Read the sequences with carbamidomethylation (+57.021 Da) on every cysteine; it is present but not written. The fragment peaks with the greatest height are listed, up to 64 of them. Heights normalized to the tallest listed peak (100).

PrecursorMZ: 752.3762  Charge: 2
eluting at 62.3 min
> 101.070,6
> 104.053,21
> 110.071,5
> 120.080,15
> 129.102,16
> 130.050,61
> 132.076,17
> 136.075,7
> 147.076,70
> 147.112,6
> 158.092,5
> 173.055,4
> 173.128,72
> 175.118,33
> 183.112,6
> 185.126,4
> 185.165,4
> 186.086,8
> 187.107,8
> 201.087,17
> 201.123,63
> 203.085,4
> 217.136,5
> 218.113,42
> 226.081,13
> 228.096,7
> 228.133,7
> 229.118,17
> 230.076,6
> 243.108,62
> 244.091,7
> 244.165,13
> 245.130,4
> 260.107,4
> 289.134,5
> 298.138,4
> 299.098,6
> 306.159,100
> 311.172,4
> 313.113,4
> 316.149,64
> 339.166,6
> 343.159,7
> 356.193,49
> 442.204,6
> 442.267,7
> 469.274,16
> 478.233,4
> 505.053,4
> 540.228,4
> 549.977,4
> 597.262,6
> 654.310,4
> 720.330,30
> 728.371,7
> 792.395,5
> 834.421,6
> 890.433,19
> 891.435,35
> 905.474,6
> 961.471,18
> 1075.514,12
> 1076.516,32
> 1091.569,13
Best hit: SLDINAGIGEIDMR 99%
Mods: none
Elemental formula: C62H106N18O23S
Intensity explained: 54%
Backbone bonds with an ion: 8 of 13
Order not shown by the fragments: S1-L2, G7-I8, G9-D12
Identified fragments:
104.05: imm M
158.09: y(1)-NH3
173.13: a(2)
175.12: y(1)
183.11: b(2)-H2O
186.09: internal-NA
201.12: b(2)
228.13: internal-IN
229.12: internal-LD
243.11: internal-NAG
289.13: y(2)-NH3
298.14: b(3)-H2O
306.16: y(2)
316.15: b(3)
343.16: internal-DIN
356.19: internal-INAG
654.31: b(7)-NH3
720.33: y(6)
890.43: y(8)
961.47: y(9)
1075.51: y(10)

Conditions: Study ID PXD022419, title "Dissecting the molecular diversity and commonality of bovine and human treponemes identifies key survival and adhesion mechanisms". The digesting enzyme was trypsin. The mass spectrometer was Q Exactive.